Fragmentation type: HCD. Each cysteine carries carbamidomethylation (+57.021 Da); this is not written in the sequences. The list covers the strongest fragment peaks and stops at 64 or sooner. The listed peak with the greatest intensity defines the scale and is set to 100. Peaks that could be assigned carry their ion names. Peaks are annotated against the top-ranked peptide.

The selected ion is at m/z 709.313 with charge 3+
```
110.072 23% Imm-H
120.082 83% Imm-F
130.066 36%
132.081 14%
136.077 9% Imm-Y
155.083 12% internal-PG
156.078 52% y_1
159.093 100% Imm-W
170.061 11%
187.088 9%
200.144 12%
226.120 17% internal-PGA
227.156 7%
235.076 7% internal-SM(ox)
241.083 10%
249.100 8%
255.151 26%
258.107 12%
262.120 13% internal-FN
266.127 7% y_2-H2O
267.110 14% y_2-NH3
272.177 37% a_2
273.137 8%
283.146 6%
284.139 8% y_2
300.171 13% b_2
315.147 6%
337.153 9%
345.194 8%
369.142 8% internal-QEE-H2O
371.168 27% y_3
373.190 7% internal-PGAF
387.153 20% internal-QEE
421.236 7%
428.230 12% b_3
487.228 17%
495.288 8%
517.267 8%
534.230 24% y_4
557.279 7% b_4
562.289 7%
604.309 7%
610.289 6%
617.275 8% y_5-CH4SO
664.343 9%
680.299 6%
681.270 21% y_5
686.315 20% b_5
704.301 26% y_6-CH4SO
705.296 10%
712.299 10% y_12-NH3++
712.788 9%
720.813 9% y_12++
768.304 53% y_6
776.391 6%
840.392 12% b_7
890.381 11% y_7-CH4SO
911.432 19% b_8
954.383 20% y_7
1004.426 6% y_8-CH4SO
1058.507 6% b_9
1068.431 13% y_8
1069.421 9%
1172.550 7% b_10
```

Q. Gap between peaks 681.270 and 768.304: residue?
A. Gap of 87.034 observed, consistent with residue mass 87.032 for serine (S).

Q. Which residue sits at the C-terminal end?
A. H, that is, histidine.

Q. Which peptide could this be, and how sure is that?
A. WLQEEPGAFNWSM(ox)YSQH (confident)

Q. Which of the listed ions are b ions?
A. b2, b3, b4, b5, b7, b8, b9 and b10.

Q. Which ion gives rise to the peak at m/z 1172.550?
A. The peak at m/z 1172.550 comes from b_10, that is, the first 10 residues (WLQEEPGAFN), charge 1+.

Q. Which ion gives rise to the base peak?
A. Peak m/z 159.093 -> Imm-W: the immonium ion of tryptophan.